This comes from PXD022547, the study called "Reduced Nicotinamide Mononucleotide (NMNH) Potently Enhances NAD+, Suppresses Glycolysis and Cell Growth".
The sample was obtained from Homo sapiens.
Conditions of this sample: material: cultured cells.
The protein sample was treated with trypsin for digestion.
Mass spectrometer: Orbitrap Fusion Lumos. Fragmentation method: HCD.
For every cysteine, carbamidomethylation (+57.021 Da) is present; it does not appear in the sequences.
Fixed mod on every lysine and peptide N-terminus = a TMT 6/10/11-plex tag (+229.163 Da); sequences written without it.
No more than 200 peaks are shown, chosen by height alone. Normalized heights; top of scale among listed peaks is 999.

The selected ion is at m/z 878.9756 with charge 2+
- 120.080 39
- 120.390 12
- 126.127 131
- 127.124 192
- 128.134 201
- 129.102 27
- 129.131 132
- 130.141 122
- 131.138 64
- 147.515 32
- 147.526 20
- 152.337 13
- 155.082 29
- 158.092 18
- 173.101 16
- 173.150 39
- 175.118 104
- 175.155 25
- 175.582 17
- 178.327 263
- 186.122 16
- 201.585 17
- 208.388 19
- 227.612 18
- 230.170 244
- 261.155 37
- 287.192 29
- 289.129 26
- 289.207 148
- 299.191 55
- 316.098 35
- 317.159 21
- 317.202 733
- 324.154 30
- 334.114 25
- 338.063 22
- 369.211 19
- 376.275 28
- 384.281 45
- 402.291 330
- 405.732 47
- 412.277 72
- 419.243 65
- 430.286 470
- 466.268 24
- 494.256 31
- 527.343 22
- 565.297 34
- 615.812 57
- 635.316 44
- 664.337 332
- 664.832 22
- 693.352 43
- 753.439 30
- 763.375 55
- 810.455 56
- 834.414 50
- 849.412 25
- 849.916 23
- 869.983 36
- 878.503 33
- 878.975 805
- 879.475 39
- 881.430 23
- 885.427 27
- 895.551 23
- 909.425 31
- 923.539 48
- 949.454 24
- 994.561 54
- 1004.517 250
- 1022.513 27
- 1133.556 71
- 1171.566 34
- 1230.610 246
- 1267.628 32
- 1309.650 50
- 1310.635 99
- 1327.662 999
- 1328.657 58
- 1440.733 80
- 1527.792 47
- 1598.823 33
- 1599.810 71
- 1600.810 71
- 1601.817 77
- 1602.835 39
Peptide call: SIPPEGLAQSELMR (confidence 99%)
Mods: only the fixed ones | Calculated mass: 1755.9392 Da | Intensity explained: 78% | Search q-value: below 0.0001 | Taxon: Homo sapiens | Order not shown by the fragments: S10-E11, L12-M13
Peak assignments: tag reporter (126.127) | tag reporter (127.124) | tag reporter (128.134) | tag reporter (129.131) | tag reporter (130.141) | tag reporter (131.138) | y1-NH3 (158.092) | y1 (175.118) | whole tag (230.170) | y2-NH3 (289.129) | a1 (289.207) | b1 (317.202) | int PPE (324.154) | a2 (402.291) | b2-H2O (412.277) | y3 (419.243) | b2 (430.286) | int PPEGL (494.256) | b3 (527.343) | int PPEGLA (565.297) | y11 2+ (615.812) | y5 (635.316) | y12 2+ (664.337) | y12 2+ isotope (664.832) | b5 (753.439) | y6 (763.375) | b6 (810.455) | y7 (834.414) | p 2+ (878.975) | p 2+ isotope (879.475) | b7 (923.539) | y9 (1004.517) | y10 (1133.556) | y11 (1230.610) | y12-H2O (1309.650) | y12-NH3 (1310.635) | y12 (1327.662) | y12 isotope (1328.657)